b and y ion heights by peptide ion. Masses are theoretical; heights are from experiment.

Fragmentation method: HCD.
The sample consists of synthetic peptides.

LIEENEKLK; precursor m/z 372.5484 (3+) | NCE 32
147.113 999 y1
227.175 240 b2
260.197 709 y2
316.192 110 y5(2+)
356.218 30 b3
380.714 60 y6(2+)
388.292 639 y3
445.235 110 y7(2+)
485.266 320 b8(2+)
501.777 70 y8(2+)
517.334 420 y4
631.377 769 y5
760.420 809 y6
856.441 30 b7
889.463 859 y7

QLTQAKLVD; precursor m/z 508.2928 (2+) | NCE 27
134.045 410 y1
233.113 440 y2
242.150 450 b2
343.198 120 b3
387.721 200 y7(2+)
392.240 190 b7(2+)
441.774 100 b8(2+)
474.292 280 y4
545.329 410 y5
670.388 80 b6
673.388 210 y6
774.436 999 y7
783.472 250 b7
882.541 50 b8
887.520 60 y8

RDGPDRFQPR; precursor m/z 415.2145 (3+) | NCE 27
136.589 10 y2(2+)
175.119 70 y1
272.135 260 b2
272.172 160 y2
274.153 10 y4(2+)
329.157 110 b3
349.172 130 b6(2+)
352.204 609 y5(2+)
400.230 110 y3
409.717 10 y6(2+)
422.707 60 b7(2+)
426.210 10 b4
458.243 30 y7(2+)
486.754 999 y8(2+)
535.262 80 b9(2+)
541.237 320 b5
544.268 310 y9(2+)
547.299 180 y4

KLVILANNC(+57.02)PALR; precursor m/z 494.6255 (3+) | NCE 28
175.119 90 y1
228.650 110 y4(2+)
242.186 20 b2
288.203 60 y2
308.665 70 y5(2+)
341.255 80 b3
359.240 110 y3
365.687 30 y6(2+)
422.708 20 y7(2+)
433.777 110 b8(2+)
454.339 200 b4
456.293 999 y4
458.227 20 y8(2+)
513.792 60 b9(2+)
567.423 210 b5
616.324 160 y5
638.460 130 b6
730.366 70 y6
752.503 70 b7
844.409 40 y7
866.546 90 b8

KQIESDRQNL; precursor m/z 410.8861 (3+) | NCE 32
132.102 579 y1
257.161 380 b2
370.245 999 b3
429.227 240 b7(2+)
493.257 340 b8(2+)
499.287 140 b4
530.305 120 y4
550.278 320 b9(2+)
701.346 180 b6
732.363 180 y6

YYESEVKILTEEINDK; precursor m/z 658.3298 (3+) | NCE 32
147.113 454 y1
262.140 227 y2
327.134 636 b2
376.183 636 y3
456.177 136 b3
489.267 363 y4
601.835 272 y10(2+)
618.309 318 y5
651.369 182 y11(2+)
715.891 91 y12(2+)
747.352 363 y6
759.406 500 y13(2+)
771.320 91 b6
823.928 999 y14(2+)
848.400 908 y7
899.415 45 b7
905.459 590 y15(2+)
961.484 999 y8
1012.499 227 b8
1074.568 726 y9
1202.663 363 y10
1301.731 91 y11

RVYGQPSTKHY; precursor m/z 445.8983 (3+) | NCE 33
182.081 160 y1
238.634 30 b4(2+)
256.177 240 b2
302.664 10 b5(2+)
319.140 699 y2
366.687 370 y6(2+)
419.240 420 b3
447.235 80 y3
476.262 999 b4
548.283 150 y4
577.807 20 b10(2+)
604.320 799 b5
635.315 340 y5
732.367 549 y6
889.453 40 b8
1017.548 50 b9

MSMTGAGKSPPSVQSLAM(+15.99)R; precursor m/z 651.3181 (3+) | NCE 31
175.119 160 y1
219.080 689 b2
322.154 70 y2
350.120 110 b3
361.187 50 y6(2+)
393.191 360 y3
410.721 30 y7(2+)
451.168 130 b4
474.717 40 b10(2+)
502.763 140 y9(2+)
506.276 200 y4
508.189 30 b5
523.244 30 b11(2+)
551.290 999 y10(2+)
566.760 30 b12(2+)
593.308 799 y5
594.806 80 y11(2+)
616.294 40 b13(2+)
658.853 60 y12(2+)
687.364 230 y13(2+)
721.366 729 y6
722.882 110 y14(2+)
751.393 579 y15(2+)
764.343 60 b8
801.917 609 y16(2+)
820.435 150 y7
851.375 200 b9
867.437 240 y17(2+)
889.418 20 b18(2+)
907.467 190 y8
910.953 280 y18(2+)
1004.519 340 y9
1101.572 839 y10
1132.513 70 b12
1188.604 400 y11
1231.581 60 b13

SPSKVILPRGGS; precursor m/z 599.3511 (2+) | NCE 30
185.092 190 b2
272.124 140 b3
400.219 320 b4
463.793 200 y9(2+)
473.247 280 y5
499.287 280 b5
507.309 140 y10(2+)
555.835 250 y11(2+)
586.331 410 y6
612.372 150 b6
699.415 999 y7
725.456 120 b7
798.483 749 y8
926.578 100 y9
1013.610 200 y10

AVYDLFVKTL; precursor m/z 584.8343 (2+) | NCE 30
132.102 190 y1
171.113 999 b2
233.150 480 y2
334.176 90 b3
361.245 949 y3
449.203 260 b4
460.313 370 y4
499.781 70 y8(2+)
562.287 170 b5
607.381 599 y5
709.356 150 b6
720.465 450 y6
808.424 120 b7
835.492 470 y7
998.556 929 y8

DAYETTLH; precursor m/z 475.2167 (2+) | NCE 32
156.077 999 y1
187.071 240 b2
269.161 290 y2
350.135 40 b3
370.208 160 y3
382.185 50 y6(2+)
471.256 509 y4
600.299 420 y5
763.362 250 y6

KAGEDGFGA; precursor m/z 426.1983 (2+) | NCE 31
147.076 999 y2
200.139 30 b2
257.161 60 b3
386.203 110 b4
501.230 90 b5
558.252 529 b6
705.320 220 b7
762.342 100 b8

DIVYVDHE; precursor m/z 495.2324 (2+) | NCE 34
148.060 250 y1
229.118 999 b2
285.119 769 y2
328.187 150 b3
331.643 20 y5(2+)
381.177 20 y6(2+)
400.146 569 y3
499.215 400 y4
662.278 639 y5
761.346 519 y6